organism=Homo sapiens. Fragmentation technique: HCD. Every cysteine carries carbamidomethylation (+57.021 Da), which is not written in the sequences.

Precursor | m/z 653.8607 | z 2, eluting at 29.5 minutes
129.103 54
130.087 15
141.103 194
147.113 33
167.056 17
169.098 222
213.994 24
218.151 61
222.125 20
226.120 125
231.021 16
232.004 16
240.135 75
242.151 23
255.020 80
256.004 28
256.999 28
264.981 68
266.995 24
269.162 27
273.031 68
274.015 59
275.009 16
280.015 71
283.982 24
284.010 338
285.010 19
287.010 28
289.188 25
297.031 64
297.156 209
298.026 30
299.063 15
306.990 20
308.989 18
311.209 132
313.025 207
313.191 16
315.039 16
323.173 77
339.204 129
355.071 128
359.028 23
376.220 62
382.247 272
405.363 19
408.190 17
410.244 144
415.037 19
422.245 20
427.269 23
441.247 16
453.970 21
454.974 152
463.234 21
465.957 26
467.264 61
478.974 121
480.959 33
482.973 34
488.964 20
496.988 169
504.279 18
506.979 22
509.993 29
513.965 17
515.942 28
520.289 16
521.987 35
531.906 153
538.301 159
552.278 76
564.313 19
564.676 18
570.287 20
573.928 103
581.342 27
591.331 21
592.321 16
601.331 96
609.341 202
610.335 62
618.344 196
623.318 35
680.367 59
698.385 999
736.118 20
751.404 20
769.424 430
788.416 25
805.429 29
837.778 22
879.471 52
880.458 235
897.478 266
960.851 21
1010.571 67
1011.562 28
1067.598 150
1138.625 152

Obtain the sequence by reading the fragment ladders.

The neutral mass of the precursor (m/z 653.8607, 2+) is 1305.707 Da.

Series: y; read from: C-terminus; start: water plus a proton (19.018):
y1 147.113: +128.095 = K
y2 218.151: +71.038 = A
y3 289.188: +71.037 = A
y4 376.220: +87.032 = S
y5 504.279: +128.059 = Q
y6 601.331: +97.052 = P
y7 698.385: +97.054 = P
y8 769.424: +71.039 = A
y9 897.478: +128.054 = Q
y10 1010.571: +113.093 = L/I
y11 1067.598: +57.027 = G
y12 1138.625: +71.027 = A
Step from the last y ion to MH+: 168.09 = possibly A + P (order not shown)

Stepping through the b ions from the N-terminus, beginning from a proton (1.007):
b2 169.098: +168.091 = possibly A + P (order not shown)
b3 240.135: +71.037 = A
b4 297.156: +57.021 = G
b5 410.244: +113.088 = L/I
b6 538.301: +128.057 = Q
b7 609.341: +71.040 = A

Sequence with mass gaps: <gap 168.091>AGLQAPPQSAAK. L stands for leucine or isoleucine, which have the same mass.

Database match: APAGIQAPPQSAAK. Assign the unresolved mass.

The gap of 168.091 is AP, calculated 168.090.
Calculated mass 1305.704 Da; observed 1305.707 Da.

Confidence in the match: 0.99
Matched peaks: y7 = 698.385, y8 = 769.424, a5 = 382.247, y9 = 897.478, y9-NH3 = 880.458, b2 = 169.098, b4 = 297.156, b7 = 609.341, y13^2 = 618.344, a2 = 141.103, b6 = 538.301, y12 = 1138.625, y11 = 1067.598, b5 = 410.244, internal PAGI = 339.204, internal PQ = 226.120, y6 = 601.331, internal PPQ = 323.173, internal PPQSAA = 552.278, b3 = 240.135, y10 = 1010.571, y4 = 376.220, y2 = 218.151, internal PAGIQ = 467.264, y1-H2O = 129.103, y9-H2O = 879.471, y1 = 147.113, a4 = 269.162, a7 = 581.342, y3 = 289.188, internal IQ = 242.151, b7-H2O = 591.331, b3-H2O = 222.125, y5 = 504.279, b6-H2O = 520.289, y1-NH3 = 130.087